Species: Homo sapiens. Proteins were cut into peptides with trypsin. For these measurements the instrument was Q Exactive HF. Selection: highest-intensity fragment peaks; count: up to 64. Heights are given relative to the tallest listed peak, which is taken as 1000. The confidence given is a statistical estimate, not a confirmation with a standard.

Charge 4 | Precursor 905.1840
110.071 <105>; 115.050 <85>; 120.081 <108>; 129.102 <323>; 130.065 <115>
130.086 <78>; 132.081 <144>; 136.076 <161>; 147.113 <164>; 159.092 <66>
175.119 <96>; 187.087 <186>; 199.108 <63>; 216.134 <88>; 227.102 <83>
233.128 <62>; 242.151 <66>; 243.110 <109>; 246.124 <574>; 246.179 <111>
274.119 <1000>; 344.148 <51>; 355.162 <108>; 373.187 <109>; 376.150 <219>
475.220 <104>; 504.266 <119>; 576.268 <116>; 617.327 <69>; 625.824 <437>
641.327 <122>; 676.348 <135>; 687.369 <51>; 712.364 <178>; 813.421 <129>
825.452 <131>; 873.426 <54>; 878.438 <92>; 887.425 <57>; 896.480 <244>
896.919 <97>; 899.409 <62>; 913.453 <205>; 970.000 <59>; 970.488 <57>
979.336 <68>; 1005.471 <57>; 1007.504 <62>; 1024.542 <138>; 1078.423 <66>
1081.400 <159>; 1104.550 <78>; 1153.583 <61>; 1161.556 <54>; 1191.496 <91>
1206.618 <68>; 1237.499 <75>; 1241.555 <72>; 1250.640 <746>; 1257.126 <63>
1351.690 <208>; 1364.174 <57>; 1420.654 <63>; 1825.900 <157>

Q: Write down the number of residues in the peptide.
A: 32 residues in total.

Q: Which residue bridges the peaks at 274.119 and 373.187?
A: Observed difference: 99.068. Matching residue: valine (V). Residue mass: 99.068.

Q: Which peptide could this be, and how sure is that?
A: SWVNQM[+15.9949]ESQTGEASKLPYDVTPEQALAHEEVK (high, 99%)

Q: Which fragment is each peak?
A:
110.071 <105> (immonium H); 115.050 <85> (?); 120.081 <108> (?); 129.102 <323> (y1-H2O); 130.065 <115> (?)
130.086 <78> (y1-NH3); 132.081 <144> (?); 136.076 <161> (immonium Y); 147.113 <164> (y1); 159.092 <66> (immonium W)
175.119 <96> (?); 187.087 <186> (?); 199.108 <63> (internal TP); 216.134 <88> (internal SK); 227.102 <83> (internal PE)
233.128 <62> (?); 242.151 <66> (?); 243.110 <109> (internal NQ); 246.124 <574> (a2); 246.179 <111> (y2)
274.119 <1000> (b2); 344.148 <51> (?); 355.162 <108> (internal PEQ); 373.187 <109> (b3); 376.150 <219> (internal PYD)
475.220 <104> (internal PYDV); 504.266 <119> (y4); 576.268 <116> (internal PYDVT); 617.327 <69> (?); 625.824 <437> (y11++)
641.327 <122> (y5); 676.348 <135> (y12++); 687.369 <51> (?); 712.364 <178> (y6); 813.421 <129> (?)
825.452 <131> (y7); 873.426 <54> (?); 878.438 <92> (?); 887.425 <57> (?); 896.480 <244> (y8)
896.919 <97> (b16++); 899.409 <62> (?); 913.453 <205> (y16++); 970.000 <59> (y17++); 970.488 <57> (?)
979.336 <68> (?); 1005.471 <57> (?); 1007.504 <62> (?); 1024.542 <138> (y9); 1078.423 <66> (?)
1081.400 <159> (?); 1104.550 <78> (?); 1153.583 <61> (y10); 1161.556 <54> (?); 1191.496 <91> (?)
1206.618 <68> (?); 1237.499 <75> (?); 1241.555 <72> (?); 1250.640 <746> (y11); 1257.126 <63> (?)
1351.690 <208> (y12); 1364.174 <57> (y25++); 1420.654 <63> (?); 1825.900 <157> (y16)

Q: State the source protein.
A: Ras GTPase-activating-like protein IQGAP1 (IQGAP1, P46940), residues 1097 to 1128.

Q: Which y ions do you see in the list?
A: y1, y2, y4, y5, y6, y7, y8, y9, y10, y11, y12, y16, y17 and y25.

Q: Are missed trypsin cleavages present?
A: Missed cleavage count: 1; located after K15.

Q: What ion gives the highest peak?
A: Assignment for m/z 274.119: b2, i.e. the first 2 residues (SW), charge 1+.